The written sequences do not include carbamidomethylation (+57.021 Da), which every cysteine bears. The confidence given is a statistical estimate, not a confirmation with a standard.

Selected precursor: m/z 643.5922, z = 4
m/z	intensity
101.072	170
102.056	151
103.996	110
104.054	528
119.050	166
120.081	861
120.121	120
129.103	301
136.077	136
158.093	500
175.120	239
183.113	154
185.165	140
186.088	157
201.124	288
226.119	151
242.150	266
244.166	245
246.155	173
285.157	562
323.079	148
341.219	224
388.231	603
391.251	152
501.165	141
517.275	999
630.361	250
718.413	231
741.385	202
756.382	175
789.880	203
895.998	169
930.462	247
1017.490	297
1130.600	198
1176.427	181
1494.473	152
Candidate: NAVLAAMAEMVLQVLSGDQLEAAAR [fairly confident]
Modifications: none
Elemental formula: C109H187N31O36S2
Precursor error: +7.8 ppm
Bonds covered: 10 of 24
Taxon: Homo sapiens
Neutral mass: 2570.340 Da
Order not fixed by the main ion series: N1-A2, L4-V14, G17-Q19
Fragment matches: y1 175.120, y2 246.155, y4 388.231, y5 517.275, y6 630.361, y9 930.462, y10 1017.490, y11 1130.600, b2 186.088, b3 285.157, y7-NH3 741.385, a2 158.093, internal-LS-H2O 183.113, internal-LS 201.124, internal-LQ 242.150, internal-VLQ 341.219, imm. Q 101.072, imm. E 102.056, imm. M 104.054

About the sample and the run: Source species: Homo sapiens. Sample details: material: cell line; strain: IOSE397. The enzyme used for digestion was trypsin. Fragmentation: HCD.